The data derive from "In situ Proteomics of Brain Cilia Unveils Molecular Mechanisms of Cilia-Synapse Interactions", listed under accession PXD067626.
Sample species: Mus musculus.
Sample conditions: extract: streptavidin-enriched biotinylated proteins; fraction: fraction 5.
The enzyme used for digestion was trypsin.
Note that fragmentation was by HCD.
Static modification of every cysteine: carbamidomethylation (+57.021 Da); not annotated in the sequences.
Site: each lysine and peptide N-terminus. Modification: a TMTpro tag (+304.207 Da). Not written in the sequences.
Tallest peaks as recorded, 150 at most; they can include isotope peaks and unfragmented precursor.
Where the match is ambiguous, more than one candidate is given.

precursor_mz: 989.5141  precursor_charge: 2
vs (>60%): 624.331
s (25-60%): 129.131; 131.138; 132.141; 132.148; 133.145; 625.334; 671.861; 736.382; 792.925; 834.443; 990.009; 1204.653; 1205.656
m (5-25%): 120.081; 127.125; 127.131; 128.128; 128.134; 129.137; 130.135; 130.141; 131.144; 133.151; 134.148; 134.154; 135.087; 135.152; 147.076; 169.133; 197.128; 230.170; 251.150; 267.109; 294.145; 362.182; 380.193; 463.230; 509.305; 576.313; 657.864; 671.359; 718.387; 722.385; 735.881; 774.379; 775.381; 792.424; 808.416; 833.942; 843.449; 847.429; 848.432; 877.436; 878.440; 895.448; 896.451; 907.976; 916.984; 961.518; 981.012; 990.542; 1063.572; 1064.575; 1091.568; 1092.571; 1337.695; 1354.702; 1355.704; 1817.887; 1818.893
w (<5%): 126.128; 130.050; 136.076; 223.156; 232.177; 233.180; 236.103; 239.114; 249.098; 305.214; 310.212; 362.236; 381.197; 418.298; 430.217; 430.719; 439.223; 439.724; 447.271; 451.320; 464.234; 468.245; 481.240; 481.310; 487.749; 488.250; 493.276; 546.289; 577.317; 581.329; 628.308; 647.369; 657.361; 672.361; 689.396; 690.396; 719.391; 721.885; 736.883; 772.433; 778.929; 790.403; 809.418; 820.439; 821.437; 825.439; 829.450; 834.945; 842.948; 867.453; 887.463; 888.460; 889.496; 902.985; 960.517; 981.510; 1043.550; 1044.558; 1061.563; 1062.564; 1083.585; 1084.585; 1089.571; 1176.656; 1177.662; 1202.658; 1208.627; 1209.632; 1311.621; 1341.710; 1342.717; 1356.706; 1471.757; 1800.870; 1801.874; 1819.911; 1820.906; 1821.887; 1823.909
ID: GFDPSSPVLHELTFQ - 0.99
Modifications: only the fixed ones
Formula: C85[13C]7H137N19[15N]2O27
Mass error: -1.6 ppm
Matched intensity: 60%
Cleavages seen: 12 of 14
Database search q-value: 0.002
Source protein: Syntaxin-binding protein 1 (Stxbp1, O08599)
Protein's organism: Mus musculus
Cleavage: one end was not made by the enzyme
Order not shown by the fragments: P4-S5, P7-V8
Annotation: 120.081 -> immonium F, 126.128 -> tag reporter, 127.125 -> tag reporter, 127.131 -> tag reporter, 128.128 -> tag reporter, 128.134 -> tag reporter, 129.131 -> tag reporter, 129.137 -> tag reporter, 130.135 -> tag reporter, 130.141 -> tag reporter, 131.138 -> tag reporter, 131.144 -> tag reporter, 132.141 -> tag reporter, 132.148 -> tag reporter, 133.145 -> tag reporter, 133.151 -> tag reporter, 134.148 -> tag reporter, 134.154 -> tag reporter, 135.152 -> tag reporter, 147.076 -> y1, 294.145 -> y2, 305.214 -> cleaved tag, 310.212 -> internal PVL, 362.182 -> internal LHE-H2O, 362.236 -> b1, 380.193 -> internal LHE, 381.197 -> internal LHE M+1, 447.271 -> internal PVLH, 468.245 -> internal PSSPV, 481.240 -> internal HELT, 481.310 -> a2, 493.276 -> internal LHEL, 509.305 -> b2, 576.313 -> internal PVLHE, 577.317 -> internal PVLHE M+1, 581.329 -> internal PSSPVL, 624.331 -> b3, 625.334 -> b3 M+1, 671.359 -> b10^2, 689.396 -> internal PVLHEL, 735.881 -> b11^2, 774.379 -> y6, 775.381 -> y6 M+1, 790.403 -> b5-H2O, 792.424 -> b12^2, 808.416 -> b5, 809.418 -> b5 M+1, 833.942 -> b13-H2O^2, 842.948 -> b13^2, 867.453 -> a6, 877.436 -> b6-H2O, 878.440 -> b6-H2O M+1, 887.463 -> y7, 895.448 -> b6, 896.451 -> b6 M+1, 1063.572 -> a8, 1064.575 -> a8 M+1, 1083.585 -> y9, 1084.585 -> y9 M+1, 1091.568 -> b8, 1092.571 -> b8 M+1, 1176.656 -> a9, 1204.653 -> b9, 1205.656 -> b9 M+1, 1341.710 -> b10, 1354.702 -> y12